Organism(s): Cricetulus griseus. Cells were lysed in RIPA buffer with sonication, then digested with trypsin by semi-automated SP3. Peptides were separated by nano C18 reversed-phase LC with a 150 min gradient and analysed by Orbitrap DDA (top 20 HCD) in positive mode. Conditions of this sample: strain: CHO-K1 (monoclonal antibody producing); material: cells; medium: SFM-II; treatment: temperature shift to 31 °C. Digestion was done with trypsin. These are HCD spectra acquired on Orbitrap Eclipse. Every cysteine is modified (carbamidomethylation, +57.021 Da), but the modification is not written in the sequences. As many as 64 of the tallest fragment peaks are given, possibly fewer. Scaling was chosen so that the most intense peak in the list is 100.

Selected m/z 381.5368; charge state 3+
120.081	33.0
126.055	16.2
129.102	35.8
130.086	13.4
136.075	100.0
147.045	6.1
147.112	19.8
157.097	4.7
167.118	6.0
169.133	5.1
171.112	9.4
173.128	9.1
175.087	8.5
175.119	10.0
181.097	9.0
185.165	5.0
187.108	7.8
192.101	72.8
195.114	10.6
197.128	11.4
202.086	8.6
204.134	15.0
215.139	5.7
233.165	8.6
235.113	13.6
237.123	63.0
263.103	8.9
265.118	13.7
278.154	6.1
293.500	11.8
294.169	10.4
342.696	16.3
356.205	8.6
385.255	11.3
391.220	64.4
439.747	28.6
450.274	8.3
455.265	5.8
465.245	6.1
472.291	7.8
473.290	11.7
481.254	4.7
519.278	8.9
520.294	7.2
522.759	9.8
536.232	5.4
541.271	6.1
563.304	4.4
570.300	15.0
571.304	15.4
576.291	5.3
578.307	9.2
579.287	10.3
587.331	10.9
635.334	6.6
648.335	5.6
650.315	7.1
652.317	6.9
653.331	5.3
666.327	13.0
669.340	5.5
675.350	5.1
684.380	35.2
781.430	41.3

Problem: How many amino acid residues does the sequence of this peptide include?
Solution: Residue count: 10.

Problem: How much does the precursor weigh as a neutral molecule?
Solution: Neutral mass = 3 × (m/z − 1.00728) = 1141.589 Da.

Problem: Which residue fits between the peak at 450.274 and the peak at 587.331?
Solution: For a gap of 137.057, the match is histidine (H), with residue mass 137.059.

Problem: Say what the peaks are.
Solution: imm. F (120.08), y1-18 (129.10), y1-17 (130.09), imm. Y (136.08), y1 (147.11), internal VG (157.10), internal PP-28 (167.12), y2-17 (187.11), internal PP (195.11), y2 (204.13), a2 (237.12), b2 (265.12), y8^3+ (293.50), y5^2+ (294.17), y6^2+ (342.70), y7^2+ (391.22), y8^2+ (439.75), y4 (450.27), internal PHFV (481.25), y5-17 (570.30), internal PPPHF (576.29), internal PPHFV (578.31), y5 (587.33), internal PPHFVG (635.33), y6 (684.38), y7 (781.43)

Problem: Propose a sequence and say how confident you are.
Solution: YTPPPHFVGK
Confidence: 99%